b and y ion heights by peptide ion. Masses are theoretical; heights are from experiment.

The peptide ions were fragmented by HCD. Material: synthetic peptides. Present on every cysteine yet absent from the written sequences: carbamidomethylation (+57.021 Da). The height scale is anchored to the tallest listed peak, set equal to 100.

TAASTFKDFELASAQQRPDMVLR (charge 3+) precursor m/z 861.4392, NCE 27
1) 173.092 : 38 "b2"
2) 175.119 : 57 "y1"
3) 244.129 : 27 "b3"
4) 331.161 : 16 "b4"
5) 518.312 : 30 "y4"
6) 579.277 : 46 "b6"
7) 686.362 : 30 "y12^2"
8) 742.904 : 41 "y13^2"
9) 807.425 : 19 "y14^2"
10) 822.399 : 20 "b8"
11) 880.959 : 46 "y15^2"
12) 938.473 : 100 "y16^2"
13) 1002.520 : 80 "y17^2"
14) 1033.003 : 41 "b19^2"
15) 1076.054 : 66 "y18^2"
16) 1126.578 : 47 "y19^2"
17) 1170.094 : 45 "y20^2"
18) 1205.613 : 54 "y21^2"
19) 1211.594 : 22 "b11"

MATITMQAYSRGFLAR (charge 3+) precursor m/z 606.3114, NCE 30
1) 175.119 : 7 "y1"
2) 203.085 : 16 "b2"
3) 304.133 : 12 "b3"
4) 403.735 : 1 "y7^2"
5) 485.267 : 2 "y8^2"
6) 520.785 : 5 "y9^2"
7) 584.815 : 10 "y10^2"
8) 650.335 : 25 "y11^2"
9) 700.859 : 100 "y12^2"
10) 757.401 : 43 "y13^2"
11) 786.389 : 3 "b14^2"
12) 807.925 : 72 "y14^2"
13) 843.443 : 39 "y15^2"

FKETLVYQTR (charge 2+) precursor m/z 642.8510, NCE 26
1) 175.119 : 2 "y1"
2) 276.167 : 42 "y2"
3) 276.171 : 42 "b2"
4) 404.225 : 6 "y3"
5) 405.213 : 21 "b3"
6) 505.269 : 1 "y8^2"
7) 505.271 : 1 "b8^2"
8) 506.261 : 6 "b4"
9) 567.289 : 30 "y4"
10) 569.317 : 24 "y9^2"
11) 619.345 : 12 "b5"
12) 666.357 : 37 "y5"
13) 718.413 : 12 "b6"
14) 779.441 : 20 "y6"
15) 880.489 : 43 "y7"
16) 881.477 : 16 "b7"
17) 1009.531 : 100 "y8"
18) 1009.535 : 100 "b8"
19) 1110.583 : 1 "b9"
20) 1137.626 : 1 "y9"

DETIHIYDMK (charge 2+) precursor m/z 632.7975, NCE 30
1) 147.113 : 56 "y1"
2) 245.077 : 34 "b2"
3) 278.153 : 100 "y2"
4) 346.124 : 33 "b3"
5) 393.180 : 9 "y3"
6) 403.697 : 9 "y6^2"
7) 510.763 : 10 "y8^2"
8) 556.244 : 31 "y4"
9) 596.267 : 35 "b5"
10) 669.328 : 32 "y5"
11) 709.352 : 33 "b6"
12) 806.387 : 66 "y6"
13) 919.471 : 19 "y7"
14) 987.442 : 66 "b8"
15) 1020.518 : 10 "y8"
16) 1118.482 : 8 "b9"

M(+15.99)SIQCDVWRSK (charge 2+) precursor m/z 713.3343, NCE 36
1) 147.113 : 3 "y1"
2) 234.145 : 8 "y2"
3) 235.075 : 55 "b2"
4) 348.159 : 43 "b3"
5) 390.246 : 24 "y3"
6) 476.217 : 3 "b4"
7) 539.759 : 5 "y8^2"
8) 576.325 : 40 "y4"
9) 596.301 : 9 "y9^2"
10) 675.394 : 42 "y5"
11) 790.421 : 28 "y6"
12) 950.451 : 100 "y7"
13) 1078.510 : 92 "y8"
14) 1191.594 : 20 "y9"
15) 1278.626 : 12 "y10"